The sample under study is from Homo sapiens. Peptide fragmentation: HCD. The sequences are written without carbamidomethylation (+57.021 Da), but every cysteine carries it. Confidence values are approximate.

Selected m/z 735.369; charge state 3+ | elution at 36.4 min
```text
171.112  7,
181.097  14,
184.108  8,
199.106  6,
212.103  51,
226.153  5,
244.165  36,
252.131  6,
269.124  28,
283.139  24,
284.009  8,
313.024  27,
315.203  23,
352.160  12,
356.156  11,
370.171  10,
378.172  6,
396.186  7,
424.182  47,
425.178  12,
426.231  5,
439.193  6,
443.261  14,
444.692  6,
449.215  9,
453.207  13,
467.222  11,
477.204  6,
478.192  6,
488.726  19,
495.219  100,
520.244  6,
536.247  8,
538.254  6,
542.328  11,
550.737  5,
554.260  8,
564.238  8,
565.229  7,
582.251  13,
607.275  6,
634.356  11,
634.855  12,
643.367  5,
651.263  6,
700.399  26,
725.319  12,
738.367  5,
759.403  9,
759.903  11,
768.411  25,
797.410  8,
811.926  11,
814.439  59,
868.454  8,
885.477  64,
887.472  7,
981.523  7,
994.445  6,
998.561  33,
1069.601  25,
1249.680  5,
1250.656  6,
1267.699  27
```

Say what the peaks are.
244.165  y2 +PK
315.203  y3 +A
443.261  y4 +Q
542.328  y5 +V
700.399  y7 +GT
814.439  y8 +N
885.477  y9 +A
998.561  y10 +L
1069.601  y11 +A
1267.699  y13 +PT
634.356  y13^2+
768.411  y16^2+ +PGN
811.926  y17^2+ +S
424.182  b4
495.219  b5 +A
582.251  b6 +S
226.153  y2-18
426.231  y4-17
797.410  y8-17
868.454  y9-17
1249.680  y13-18
759.403  y16-18^2+
759.903  y16-17^2+
477.204  b5-18
478.192  b5-17
564.238  b6-18
565.229  b6-17
396.186  a4
467.222  a5
171.112  int. TP-28
181.097  int. TP-18
184.108  int. PN-28
199.106  int. TP
212.103  int. PN
269.124  int. PGN
283.139  int. PNA
356.156  int. SPGN
370.171  int. PNAS
634.855  y13^2+ isotope

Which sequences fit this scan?
1) [Gln->pyro-Glu]-QTPNASSPGNPTALANGTVQAPK (99%)